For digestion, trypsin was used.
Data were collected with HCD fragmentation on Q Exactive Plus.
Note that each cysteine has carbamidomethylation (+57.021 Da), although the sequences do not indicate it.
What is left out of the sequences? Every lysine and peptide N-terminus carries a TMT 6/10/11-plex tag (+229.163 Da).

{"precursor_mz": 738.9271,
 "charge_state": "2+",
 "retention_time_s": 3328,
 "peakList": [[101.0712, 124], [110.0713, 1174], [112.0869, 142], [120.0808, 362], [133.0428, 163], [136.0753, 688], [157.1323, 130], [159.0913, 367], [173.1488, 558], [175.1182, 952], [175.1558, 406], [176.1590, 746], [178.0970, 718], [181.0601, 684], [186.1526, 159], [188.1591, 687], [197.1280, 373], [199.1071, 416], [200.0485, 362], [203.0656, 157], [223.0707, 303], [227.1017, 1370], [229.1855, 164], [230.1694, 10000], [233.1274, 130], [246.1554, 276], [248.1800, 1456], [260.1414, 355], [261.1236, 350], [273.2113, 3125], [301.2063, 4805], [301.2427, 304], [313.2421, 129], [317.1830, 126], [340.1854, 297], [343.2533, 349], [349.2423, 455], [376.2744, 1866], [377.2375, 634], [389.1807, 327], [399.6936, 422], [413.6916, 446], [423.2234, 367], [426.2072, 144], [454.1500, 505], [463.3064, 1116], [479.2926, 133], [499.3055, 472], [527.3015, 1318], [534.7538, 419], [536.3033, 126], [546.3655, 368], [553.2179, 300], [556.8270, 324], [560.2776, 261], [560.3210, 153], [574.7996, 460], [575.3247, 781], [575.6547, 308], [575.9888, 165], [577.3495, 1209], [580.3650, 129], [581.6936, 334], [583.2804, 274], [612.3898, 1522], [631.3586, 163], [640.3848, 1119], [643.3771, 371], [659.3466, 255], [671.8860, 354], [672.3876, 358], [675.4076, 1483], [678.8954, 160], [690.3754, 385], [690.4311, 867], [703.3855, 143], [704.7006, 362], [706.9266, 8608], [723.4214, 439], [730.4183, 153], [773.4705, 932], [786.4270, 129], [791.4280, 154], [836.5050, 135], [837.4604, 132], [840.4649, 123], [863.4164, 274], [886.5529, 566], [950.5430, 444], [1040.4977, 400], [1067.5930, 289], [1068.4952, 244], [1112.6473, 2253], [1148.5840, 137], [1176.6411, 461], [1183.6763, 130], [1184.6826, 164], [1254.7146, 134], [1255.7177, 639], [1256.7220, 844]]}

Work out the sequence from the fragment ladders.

Precursor at m/z 738.9271 and 2+, hence neutral mass 1475.840 Da.

y ladder (C-terminus first), start = water + proton (19.018):
y1 376.2744: +357.2566 = K(+229.16)
y2 463.3064: +87.0320 = S
y3 577.3495: +114.0431 = N
y4 690.4311: +113.0816 = L/I
y5 837.4604: +147.0293 = M(+15.99)
y6 950.5430: +113.0826 = L/I
y8 1176.6411: +226.0981 = a gap consistent with E + P
Whole peptide (MH+) minus the last y ion: 300.21 = A with the terminal +229.16

We read the b series from the N-terminus, starting from a proton (1.007):
b1 301.2063: +300.1990 = A with the terminal +229.16
b3 527.3015: +226.0952 = a gap consistent with E + P
b4 640.3848: +113.0833 = L/I

Combined: A(226.0952 Da)LM[Oxidation]LNSK. These steps give only the mass of each gap. I and L are not distinguished.

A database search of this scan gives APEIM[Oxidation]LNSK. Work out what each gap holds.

PE weighs 226.095, for the gap of 226.0952.
The whole peptide comes to 1475.842 Da, against 1475.840 measured.

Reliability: 0.99
Ion assignments:
* 230.1694 = intact tag
* 273.2113 = a1
* 301.2063 = b1
* 340.1854 = int PEI
* 376.2744 = y1
* 463.3064 = y2
* 499.3055 = a3
* 527.3015 = b3
* 560.3210 = y3-NH3
* 577.3495 = y3
* 612.3898 = a4
* 640.3848 = b4
* 690.4311 = y4
* 706.9266 = prec-CH4SO 2+
* 723.4214 = b5-CH4SO
* 730.4183 = prec-NH3 2+
* 773.4705 = y5-CH4SO
* 836.5050 = b6-CH4SO
* 837.4604 = y5
* 886.5529 = y6-CH4SO
* 950.5430 = y6
* 1112.6473 = y8-CH4SO
* 1176.6411 = y8